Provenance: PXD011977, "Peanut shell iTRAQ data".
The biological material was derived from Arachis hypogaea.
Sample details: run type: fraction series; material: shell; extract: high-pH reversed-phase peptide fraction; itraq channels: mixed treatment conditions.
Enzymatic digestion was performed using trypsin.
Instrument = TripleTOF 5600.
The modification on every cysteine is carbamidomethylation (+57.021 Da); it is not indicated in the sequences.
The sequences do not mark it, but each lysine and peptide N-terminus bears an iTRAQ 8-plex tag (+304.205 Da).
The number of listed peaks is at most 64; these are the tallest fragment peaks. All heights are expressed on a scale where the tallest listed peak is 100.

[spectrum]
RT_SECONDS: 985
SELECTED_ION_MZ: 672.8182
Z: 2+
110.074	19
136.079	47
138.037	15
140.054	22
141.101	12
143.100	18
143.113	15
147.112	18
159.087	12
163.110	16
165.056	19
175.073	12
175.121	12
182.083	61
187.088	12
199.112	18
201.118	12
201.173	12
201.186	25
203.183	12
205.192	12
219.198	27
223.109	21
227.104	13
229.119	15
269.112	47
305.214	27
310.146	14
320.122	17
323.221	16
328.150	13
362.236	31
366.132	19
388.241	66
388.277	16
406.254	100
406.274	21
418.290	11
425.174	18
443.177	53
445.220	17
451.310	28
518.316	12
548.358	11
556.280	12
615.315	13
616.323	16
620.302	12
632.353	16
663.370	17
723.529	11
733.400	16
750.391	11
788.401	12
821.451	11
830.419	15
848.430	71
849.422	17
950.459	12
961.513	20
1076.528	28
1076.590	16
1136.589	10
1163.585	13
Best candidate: TPETDIDSY - firm, 99%
PTMs: only the fixed ones
Calculated monoisotopic mass: 1343.6399 Da
Intensity explained: 37%
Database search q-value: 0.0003
Ions assigned:
y1	182.083
y2	269.112
whole tag	305.214
int. PET	328.150
y3-H2O	366.132
b1	406.254
int. PETD	443.177
b3	632.353
b4	733.400
b5-H2O	830.419
b5	848.430
b6	961.513
b7	1076.528
b8	1163.585